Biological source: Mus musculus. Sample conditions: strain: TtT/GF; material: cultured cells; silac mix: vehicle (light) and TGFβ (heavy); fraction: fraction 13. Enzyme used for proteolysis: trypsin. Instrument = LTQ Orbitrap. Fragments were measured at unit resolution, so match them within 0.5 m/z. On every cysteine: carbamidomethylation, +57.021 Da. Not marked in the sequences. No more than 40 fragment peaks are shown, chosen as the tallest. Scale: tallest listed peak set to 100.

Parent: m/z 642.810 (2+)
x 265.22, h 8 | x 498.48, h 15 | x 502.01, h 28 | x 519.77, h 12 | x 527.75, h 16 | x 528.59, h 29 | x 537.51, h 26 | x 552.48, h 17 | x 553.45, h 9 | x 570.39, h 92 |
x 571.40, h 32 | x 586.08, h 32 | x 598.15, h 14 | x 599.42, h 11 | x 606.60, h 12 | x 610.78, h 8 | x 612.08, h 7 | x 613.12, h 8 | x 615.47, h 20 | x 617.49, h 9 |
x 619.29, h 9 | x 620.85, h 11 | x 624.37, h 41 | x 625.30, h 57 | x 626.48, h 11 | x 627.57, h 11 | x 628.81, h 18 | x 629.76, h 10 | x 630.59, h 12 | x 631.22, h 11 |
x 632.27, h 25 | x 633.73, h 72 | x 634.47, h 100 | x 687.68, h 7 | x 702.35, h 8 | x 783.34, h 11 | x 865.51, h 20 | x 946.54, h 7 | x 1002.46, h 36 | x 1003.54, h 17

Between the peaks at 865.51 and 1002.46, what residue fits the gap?
Delta = 136.95; match: histidine (H) (residue mass 137.06).

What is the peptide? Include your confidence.
1. NPAHYAEYWK(+6) (confident, 99%)

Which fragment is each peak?
b3-H2O = 265.22; y7^2 or y3 = 502.01; y8^2 = 537.51; y9^2 = 586.08; y4-H2O = 613.12; y4 = 631.22; parent-H2O^2 = 633.73; y5 = 702.35; b7 = 783.34; y6 = 865.51; b8 = 946.54; y7 = 1002.46; y7 13C = 1003.54

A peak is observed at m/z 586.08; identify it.
The signal at m/z 586.08 corresponds to y9^2, namely the last 9 residues (PAHYAEYWK), charge 2+.

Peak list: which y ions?
y4, y5, y6, y7, y8 and y9.

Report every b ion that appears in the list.
b7 and b8.

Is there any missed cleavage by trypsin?
No, none.